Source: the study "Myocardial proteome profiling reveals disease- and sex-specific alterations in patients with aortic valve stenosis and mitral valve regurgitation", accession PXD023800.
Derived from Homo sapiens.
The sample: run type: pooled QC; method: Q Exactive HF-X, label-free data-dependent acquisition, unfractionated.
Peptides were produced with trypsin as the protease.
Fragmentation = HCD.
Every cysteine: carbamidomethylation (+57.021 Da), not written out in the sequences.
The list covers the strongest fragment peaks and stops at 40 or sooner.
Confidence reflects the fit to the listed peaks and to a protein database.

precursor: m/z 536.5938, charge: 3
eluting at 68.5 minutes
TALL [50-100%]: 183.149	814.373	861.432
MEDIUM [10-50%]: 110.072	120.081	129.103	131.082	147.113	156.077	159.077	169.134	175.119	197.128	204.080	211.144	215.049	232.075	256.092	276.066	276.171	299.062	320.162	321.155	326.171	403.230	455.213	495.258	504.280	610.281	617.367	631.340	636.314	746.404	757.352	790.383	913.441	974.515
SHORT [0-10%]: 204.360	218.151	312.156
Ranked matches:
  ACDPVFKPGPPTNAH (0.85)
Modifications: only the fixed ones; Mass error: +2.1 ppm; Explained intensity: 17%; Bonds covered: 5 of 14; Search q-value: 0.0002; Protein's organism: Homo sapiens; Precursor neutral mass: 1606.760 Da; Cleavage: one end was not made by the enzyme
Annotated peaks: 110.07 Imm-H; 120.08 Imm-F; 156.08 y1; 204.08 a2; 232.08 b2; 631.34 y12^2; 636.31 y6; 790.38 y8